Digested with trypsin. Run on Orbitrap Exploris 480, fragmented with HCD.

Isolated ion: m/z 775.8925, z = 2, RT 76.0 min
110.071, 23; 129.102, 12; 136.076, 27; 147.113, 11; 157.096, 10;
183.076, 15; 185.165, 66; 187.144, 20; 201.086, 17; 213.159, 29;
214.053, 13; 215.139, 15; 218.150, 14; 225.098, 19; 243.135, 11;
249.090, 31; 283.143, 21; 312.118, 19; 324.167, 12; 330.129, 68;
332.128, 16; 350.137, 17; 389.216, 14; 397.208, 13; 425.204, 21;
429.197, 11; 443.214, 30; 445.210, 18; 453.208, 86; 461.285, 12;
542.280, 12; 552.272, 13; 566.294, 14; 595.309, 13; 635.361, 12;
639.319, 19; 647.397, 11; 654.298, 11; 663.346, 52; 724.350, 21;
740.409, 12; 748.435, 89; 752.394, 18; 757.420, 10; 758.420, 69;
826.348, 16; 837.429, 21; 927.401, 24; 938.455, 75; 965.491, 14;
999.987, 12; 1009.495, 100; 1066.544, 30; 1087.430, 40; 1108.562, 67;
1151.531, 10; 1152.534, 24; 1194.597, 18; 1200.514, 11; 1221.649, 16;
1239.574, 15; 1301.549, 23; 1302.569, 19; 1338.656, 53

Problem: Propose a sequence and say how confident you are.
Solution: EAEIVAGELSYGNAK
Certainty: 99%

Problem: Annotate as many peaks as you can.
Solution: y1-18 at 129.102 | imm. Y at 136.076 | y1 at 147.113 | b2-18 at 183.076 | b2 at 201.086 | y2 at 218.150 | b3-18 at 312.118 | b3 at 330.129 | y4 at 389.216 | b4-18 at 425.204 | b4 at 443.214 | b5 at 542.280 | y5 at 552.272 | b6-18 at 595.309 | y7 at 752.394 | y9 at 938.455 | y10 at 1009.495 | y11 at 1108.562 | y12 at 1221.649
Looks chimeric with: LVGSGATQIEFETAK, charge 2, m/z 775.91; its peaks: b2 at 213.159 | y6 at 724.350 | y8 at 965.491 | y9 at 1066.544 | y11 at 1194.597 | y13 at 1338.656